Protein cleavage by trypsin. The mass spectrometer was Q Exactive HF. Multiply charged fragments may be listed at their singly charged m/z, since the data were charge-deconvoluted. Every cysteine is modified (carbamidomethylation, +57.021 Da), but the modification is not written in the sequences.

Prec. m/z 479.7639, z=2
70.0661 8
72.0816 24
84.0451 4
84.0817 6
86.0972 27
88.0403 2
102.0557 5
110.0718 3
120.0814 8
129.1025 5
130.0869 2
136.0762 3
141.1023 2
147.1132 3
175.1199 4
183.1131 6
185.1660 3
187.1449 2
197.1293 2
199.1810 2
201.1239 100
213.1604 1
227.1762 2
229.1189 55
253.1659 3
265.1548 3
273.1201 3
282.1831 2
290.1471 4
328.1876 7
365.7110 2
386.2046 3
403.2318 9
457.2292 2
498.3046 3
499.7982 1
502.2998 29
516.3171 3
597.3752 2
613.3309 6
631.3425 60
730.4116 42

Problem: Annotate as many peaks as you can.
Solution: 290.1471 = y2 +RD | 403.2318 = y3 +L | 502.2998 = y4 +V | 631.3425 = y5 +E | 730.4116 = y6 +V | 365.7110 = y6++ | 229.1189 = b2 +DL | 328.1876 = b3 +V | 457.2292 = b4 +E | 273.1201 = y2-NH3 | 386.2046 = y3-NH3 | 613.3309 = y5-H2O | 88.0403 = a1 | 201.1239 = a2 | 185.1660 = int LV-CO | 213.1604 = int LV | 498.3046 = int EVLR | 72.0816 = immonium V | 84.0451 = immonium E-H2O | 86.0972 = immonium L/I | 102.0557 = immonium E

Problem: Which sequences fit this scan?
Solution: DLVEVLRD (very high)

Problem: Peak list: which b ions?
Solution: b2, b3 and b4.

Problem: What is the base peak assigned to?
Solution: Assignment for m/z 201.1239: a2, i.e. the first 2 residues (DL), charge 1+, minus CO.